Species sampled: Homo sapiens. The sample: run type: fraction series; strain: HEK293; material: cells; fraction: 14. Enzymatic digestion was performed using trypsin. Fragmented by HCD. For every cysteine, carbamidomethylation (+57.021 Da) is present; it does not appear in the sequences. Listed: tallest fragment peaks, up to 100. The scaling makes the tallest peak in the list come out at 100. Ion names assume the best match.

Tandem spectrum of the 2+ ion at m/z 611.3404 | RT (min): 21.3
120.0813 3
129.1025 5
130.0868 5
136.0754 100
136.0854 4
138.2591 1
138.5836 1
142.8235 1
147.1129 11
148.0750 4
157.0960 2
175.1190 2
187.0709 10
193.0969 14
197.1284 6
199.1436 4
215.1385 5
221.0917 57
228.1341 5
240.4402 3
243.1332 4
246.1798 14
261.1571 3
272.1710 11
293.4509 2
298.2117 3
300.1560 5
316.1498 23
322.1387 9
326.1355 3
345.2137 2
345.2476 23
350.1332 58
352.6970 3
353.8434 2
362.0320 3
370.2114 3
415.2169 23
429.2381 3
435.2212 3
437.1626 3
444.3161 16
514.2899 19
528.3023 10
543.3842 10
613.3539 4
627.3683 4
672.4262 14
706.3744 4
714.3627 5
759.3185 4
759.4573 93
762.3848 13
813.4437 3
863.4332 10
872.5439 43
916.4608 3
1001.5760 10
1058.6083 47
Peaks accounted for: {"y1": 147.1129, "y2": 246.1798, "y3": 345.2476, "y4": 444.3161, "y5": 543.3842, "y6": 672.4262, "y7": 759.4573, "y8": 872.5439, "y9": 1001.5760, "y10": 1058.6083, "b2": 221.0917, "b3": 350.1332, "y1-H2O": 129.1025, "y1-NH3": 130.0868, "a2": 193.0969, "a3": 322.1387, "internal-GQ(+0.98)": 187.0709, "internal-VV": 199.1436, "internal-Q(+0.98)I-CO": 215.1385, "internal-Q(+0.98)I": 243.1332, "internal-VVV": 298.2117, "internal-GQ(+0.98)I": 300.1560, "internal-SEV": 316.1498, "internal-SEVV": 415.2169, "imm Y": 136.0754}
Interpretation: YGQ(+0.98)ISEVVVVK
P(correct): 99%
Modified residues: deamidation on Q3
Calculated monoisotopic mass: 1220.6653 Da
Mass error: +0.8 ppm
Share of listed intensity explained: 80%
Bonds covered: 10 of 10
From protein: Cold-inducible RNA-binding protein (CIRBP, Q14011)
Protein positions: 29-39
Stretches of unproven order: none